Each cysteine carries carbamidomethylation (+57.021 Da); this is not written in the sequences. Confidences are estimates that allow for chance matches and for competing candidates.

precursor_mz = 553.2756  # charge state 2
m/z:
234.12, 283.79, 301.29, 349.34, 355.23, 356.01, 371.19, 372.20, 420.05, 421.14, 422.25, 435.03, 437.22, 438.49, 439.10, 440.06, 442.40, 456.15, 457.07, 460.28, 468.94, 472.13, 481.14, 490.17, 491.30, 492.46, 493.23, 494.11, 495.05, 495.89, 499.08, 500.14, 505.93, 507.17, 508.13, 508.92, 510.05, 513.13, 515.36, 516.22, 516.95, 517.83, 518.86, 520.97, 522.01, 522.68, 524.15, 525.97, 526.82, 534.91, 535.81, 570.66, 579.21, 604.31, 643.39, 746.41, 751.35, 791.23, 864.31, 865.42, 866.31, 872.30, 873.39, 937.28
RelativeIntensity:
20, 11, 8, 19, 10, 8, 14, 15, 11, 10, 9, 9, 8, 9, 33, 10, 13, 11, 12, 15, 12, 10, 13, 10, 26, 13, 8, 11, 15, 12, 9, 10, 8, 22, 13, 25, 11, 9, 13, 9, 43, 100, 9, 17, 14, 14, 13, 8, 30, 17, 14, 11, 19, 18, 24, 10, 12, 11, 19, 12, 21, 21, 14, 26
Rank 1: APADFALADSK
Confidence in the match: very strong
Chemical formula: C49H76N12O17
Backbone bonds with an ion: 7 of 10
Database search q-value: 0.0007
Fragment ions: 234.12 -> y(2); 355.23 -> b(4); 420.05 -> y(4); 517.83 -> y(10)^2; 604.31 -> y(6); 751.35 -> y(7); 866.31 -> y(8); 872.30 -> b(9); 873.39 -> b(9) 13C; 937.28 -> y(9)

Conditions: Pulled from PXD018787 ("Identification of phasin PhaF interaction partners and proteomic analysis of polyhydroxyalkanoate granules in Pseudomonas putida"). Sampled organism(s): Pseudomonas putida KT2440. Conditions of this sample: strain: KT2440; material: PHA granules; medium: M63 nitrogen-limited minimal medium with 15 mM sodium octanoate; time: 24 hours; extract: glycerol gradient granule isolation. The peptides come from proteins digested with trypsin. How were the spectra acquired? On LTQ Orbitrap Velos, using CID. Expect fragment mass errors of up to 0.5 m/z.